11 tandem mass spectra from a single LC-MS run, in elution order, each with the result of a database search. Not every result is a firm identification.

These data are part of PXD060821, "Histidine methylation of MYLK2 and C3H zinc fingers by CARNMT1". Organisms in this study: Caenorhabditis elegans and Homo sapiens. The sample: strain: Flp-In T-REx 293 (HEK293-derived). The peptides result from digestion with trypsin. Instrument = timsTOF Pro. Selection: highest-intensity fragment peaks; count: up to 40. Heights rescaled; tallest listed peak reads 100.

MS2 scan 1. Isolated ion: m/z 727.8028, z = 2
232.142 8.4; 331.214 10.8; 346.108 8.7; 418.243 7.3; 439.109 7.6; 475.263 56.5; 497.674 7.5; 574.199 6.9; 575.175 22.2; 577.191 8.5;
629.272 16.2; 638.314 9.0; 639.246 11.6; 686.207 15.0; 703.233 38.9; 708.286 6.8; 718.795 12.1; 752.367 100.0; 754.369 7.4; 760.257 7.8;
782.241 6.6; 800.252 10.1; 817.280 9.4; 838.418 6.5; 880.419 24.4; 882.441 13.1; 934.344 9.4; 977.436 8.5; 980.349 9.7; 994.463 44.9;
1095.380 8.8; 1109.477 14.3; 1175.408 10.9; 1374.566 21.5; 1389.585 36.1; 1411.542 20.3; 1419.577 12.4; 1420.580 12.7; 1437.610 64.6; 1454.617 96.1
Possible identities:
1. [+42.0106]-DGMDNQGGYGSVGR (0.75)
Assignments:
y2: 232.142
y3: 331.214
b3: 346.108
y4: 418.243
y5: 475.263
b5: 575.175
y6: 638.314
b6-NH3: 686.207
b6: 703.233
prec-H2O++: 718.795
y8: 752.367
b7: 760.257
b8-NH3: 800.252
b8: 817.280
y9: 880.419
y10-NH3: 977.436
b9: 980.349
y10: 994.463
y11: 1109.477

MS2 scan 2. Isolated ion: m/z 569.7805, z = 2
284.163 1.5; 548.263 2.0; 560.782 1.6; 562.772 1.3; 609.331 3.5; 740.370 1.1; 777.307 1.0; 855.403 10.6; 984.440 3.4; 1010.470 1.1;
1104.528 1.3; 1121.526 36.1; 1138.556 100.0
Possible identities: unidentified

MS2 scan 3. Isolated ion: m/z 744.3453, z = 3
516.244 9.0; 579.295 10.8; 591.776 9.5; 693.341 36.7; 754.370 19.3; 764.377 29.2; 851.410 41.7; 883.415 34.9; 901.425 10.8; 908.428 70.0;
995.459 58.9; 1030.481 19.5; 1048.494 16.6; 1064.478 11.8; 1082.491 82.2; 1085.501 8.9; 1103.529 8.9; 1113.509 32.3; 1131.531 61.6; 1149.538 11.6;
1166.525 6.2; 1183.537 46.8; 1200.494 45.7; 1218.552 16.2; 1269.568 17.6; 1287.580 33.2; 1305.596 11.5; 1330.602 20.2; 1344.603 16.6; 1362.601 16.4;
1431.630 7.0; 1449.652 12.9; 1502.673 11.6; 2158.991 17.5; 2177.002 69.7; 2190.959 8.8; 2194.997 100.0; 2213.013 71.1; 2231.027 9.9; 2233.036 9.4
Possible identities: not identified

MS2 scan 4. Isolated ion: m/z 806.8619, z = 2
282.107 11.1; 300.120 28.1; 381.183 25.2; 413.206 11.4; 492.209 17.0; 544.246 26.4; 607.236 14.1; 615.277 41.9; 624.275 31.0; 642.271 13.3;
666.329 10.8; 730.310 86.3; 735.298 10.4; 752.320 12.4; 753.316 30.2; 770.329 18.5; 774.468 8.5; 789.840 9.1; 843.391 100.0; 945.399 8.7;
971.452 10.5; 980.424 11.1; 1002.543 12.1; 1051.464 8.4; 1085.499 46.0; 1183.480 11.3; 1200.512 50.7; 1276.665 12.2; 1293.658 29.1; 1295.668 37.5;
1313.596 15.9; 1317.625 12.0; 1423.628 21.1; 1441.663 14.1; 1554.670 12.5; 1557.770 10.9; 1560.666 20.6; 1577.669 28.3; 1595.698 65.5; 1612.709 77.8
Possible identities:
1. [+42.0106]-EQLDNQLDAYM[+15.9949]SK (0.85)
Assignments:
b2-H2O: 282.107
b2: 300.120
y3: 381.183
b3: 413.206
y4: 544.246
y5: 615.277
b5: 642.271
y6: 730.310
b6-H2O: 752.320
b6-NH3: 753.316
b6: 770.329
y7: 843.391
y8: 971.452
b8-H2O: 980.424
b9-H2O: 1051.464
y9: 1085.499
y10-NH3: 1183.480
y10: 1200.512
y11: 1313.596
y12-H2O: 1423.628
y12: 1441.663
prec: 1612.709

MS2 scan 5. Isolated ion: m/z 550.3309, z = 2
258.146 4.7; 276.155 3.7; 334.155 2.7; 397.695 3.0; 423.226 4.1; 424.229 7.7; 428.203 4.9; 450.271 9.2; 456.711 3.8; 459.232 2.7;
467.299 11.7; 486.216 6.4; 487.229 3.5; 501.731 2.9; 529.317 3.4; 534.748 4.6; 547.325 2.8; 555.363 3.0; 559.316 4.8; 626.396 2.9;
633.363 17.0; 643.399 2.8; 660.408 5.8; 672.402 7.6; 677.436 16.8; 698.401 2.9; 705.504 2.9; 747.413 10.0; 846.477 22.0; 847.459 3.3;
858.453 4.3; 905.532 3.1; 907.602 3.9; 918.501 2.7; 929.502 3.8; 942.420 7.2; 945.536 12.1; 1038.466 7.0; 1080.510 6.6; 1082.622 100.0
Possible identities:
1. [+26.0157]-KVVNPLFEK (0.90)
Assignments:
y2-H2O: 258.146
y2: 276.155
y3: 423.226
b4-NH3: 450.271
b4: 467.299
b5-NH3: 547.325
y5: 633.363
b6-NH3: 660.408
b6: 677.436
y6: 747.413
y7: 846.477
y8: 945.536

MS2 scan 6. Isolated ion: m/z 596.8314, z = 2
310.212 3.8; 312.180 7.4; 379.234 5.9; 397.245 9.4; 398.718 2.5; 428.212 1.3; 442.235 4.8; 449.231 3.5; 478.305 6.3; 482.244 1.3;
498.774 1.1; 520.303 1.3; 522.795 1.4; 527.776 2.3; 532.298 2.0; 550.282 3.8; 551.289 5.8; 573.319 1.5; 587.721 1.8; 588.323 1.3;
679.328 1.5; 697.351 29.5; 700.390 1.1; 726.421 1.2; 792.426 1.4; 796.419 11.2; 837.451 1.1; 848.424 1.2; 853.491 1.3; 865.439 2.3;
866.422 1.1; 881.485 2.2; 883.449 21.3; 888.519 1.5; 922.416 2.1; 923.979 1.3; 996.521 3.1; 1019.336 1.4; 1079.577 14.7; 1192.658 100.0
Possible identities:
1. [+26.0157]-LGLSVFTHHR (0.70)
Assignments:
b3: 310.212
y2: 312.180
b4-H2O: 379.234
b4: 397.245
y6++: 398.718
y7++: 442.235
y3: 449.231
b5-H2O: 478.305
y8++: 498.774
y4: 550.282
prec-NH3++: 588.323
y5: 697.351
b7-H2O: 726.421
y6: 796.419
a8: 853.491
y7-H2O: 865.439
y7-NH3: 866.422
b8: 881.485
y7: 883.449
y8: 996.521
prec: 1192.658

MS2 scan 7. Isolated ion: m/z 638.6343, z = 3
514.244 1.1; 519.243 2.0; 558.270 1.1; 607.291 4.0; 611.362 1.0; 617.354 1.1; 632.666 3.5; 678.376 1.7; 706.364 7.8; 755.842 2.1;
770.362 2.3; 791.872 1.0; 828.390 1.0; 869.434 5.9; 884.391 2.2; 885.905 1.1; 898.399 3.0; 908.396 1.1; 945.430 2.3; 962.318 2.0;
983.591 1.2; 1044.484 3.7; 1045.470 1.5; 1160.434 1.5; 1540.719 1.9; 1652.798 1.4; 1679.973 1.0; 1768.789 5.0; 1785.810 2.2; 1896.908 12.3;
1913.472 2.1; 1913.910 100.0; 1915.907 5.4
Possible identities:
1. [+42.0106]-RGFGFVYFQNHDAADK (0.35)
Assignments:
y5: 519.243
b5: 607.291
b6: 706.364
b12++: 755.842
b7: 869.434
b15++: 884.391
y8: 898.399
y9: 1045.470

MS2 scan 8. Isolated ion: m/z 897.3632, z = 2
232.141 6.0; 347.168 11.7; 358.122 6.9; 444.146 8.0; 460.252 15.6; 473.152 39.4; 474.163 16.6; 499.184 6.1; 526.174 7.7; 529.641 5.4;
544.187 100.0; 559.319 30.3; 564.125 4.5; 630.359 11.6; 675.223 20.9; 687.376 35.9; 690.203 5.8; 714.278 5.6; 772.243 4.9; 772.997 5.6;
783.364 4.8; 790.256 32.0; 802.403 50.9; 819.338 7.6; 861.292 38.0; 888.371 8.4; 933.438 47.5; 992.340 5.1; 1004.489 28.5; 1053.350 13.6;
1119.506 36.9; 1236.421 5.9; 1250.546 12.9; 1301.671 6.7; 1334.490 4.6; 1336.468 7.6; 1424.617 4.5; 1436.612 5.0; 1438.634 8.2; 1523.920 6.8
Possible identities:
1. [+42.0106]-DAEDAMDAMDGAVLDGR (0.90)
Assignments:
y2: 232.141
y3: 347.168
b3: 358.122
y4: 460.252
b4: 473.152
b5-H2O: 526.174
b5: 544.187
y5: 559.319
y6: 630.359
b6: 675.223
y7: 687.376
b7-H2O: 772.243
b7: 790.256
y8: 802.403
b8: 861.292
prec-H2O++: 888.371
y9: 933.438
b9: 992.340
y10: 1004.489
y11: 1119.506
y12: 1250.546
b13: 1334.490
y14: 1436.612

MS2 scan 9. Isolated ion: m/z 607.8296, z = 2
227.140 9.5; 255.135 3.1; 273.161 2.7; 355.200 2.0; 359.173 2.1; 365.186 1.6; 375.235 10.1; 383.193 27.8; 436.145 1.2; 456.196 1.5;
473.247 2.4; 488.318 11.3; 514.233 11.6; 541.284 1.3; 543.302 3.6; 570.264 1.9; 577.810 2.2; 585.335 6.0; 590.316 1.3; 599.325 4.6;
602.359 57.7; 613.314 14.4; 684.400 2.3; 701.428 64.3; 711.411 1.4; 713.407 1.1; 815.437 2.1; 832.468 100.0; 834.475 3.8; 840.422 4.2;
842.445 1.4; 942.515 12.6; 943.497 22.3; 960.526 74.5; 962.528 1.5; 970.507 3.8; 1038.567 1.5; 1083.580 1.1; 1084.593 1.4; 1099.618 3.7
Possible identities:
1. [+26.0157]-DLQMVNISLR (0.75)
Assignments:
a2: 227.140
b2: 255.135
a3: 355.200
internal QMV: 359.173
b3-H2O: 365.186
y3: 375.235
b3: 383.193
y4: 488.318
b4: 514.233
y5-NH3: 585.335
prec-NH3++: 599.325
y5: 602.359
y6-NH3: 684.400
y6: 701.428
y7-NH3: 815.437
y7: 832.468
b7: 840.422
y8-H2O: 942.515
y8-NH3: 943.497
y8: 960.526

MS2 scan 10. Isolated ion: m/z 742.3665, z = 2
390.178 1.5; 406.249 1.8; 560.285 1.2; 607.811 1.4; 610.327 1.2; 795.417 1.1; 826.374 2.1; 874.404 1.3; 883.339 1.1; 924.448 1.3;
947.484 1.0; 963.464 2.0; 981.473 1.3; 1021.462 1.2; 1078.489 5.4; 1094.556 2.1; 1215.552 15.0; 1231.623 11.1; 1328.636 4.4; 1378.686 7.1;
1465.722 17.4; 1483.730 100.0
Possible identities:
1. [+42.0106]-LLHGFNAEGIHFS (0.85)
Assignments:
y3: 390.178
b3: 406.249
y5: 560.285
b11-NH3++: 607.811
b5: 610.327
b7: 795.417
y8: 874.404
b8: 924.448
b9-H2O: 963.464
b9: 981.473
y9: 1021.462
y10: 1078.489
b10: 1094.556
y11: 1215.552
b11: 1231.623
y12: 1328.636
b12: 1378.686
prec: 1483.730

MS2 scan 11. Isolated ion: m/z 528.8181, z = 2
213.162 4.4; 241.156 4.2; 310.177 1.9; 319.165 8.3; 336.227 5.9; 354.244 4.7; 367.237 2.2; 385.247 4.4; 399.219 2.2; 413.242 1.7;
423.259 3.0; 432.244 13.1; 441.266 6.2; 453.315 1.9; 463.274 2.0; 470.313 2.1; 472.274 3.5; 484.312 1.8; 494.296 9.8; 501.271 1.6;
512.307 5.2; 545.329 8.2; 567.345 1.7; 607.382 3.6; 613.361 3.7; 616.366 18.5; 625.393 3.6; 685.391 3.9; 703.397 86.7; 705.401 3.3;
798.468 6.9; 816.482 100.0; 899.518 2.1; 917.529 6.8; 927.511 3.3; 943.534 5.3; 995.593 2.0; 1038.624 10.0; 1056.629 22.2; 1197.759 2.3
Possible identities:
1. [+26.0157]-LTLSALLDGK (0.40)
2. [+26.0157]-LTLSALIDGK (0.40)
I/L variants: identical fragment masses.
Assignments, assuming the first:
a2: 213.162
b2: 241.156
y3: 319.165
b3-H2O: 336.227
internal LSAL: 385.247
internal ALLD: 413.242
b4-H2O: 423.259
y4: 432.244
b4: 441.266
a5: 484.312
b5-H2O: 494.296
b5: 512.307
y5: 545.329
b6-H2O: 607.382
y6: 616.366
b6: 625.393
y7-H2O: 685.391
y7: 703.397
y8-H2O: 798.468
y8: 816.482
y9-H2O: 899.518
y9: 917.529
prec: 1056.629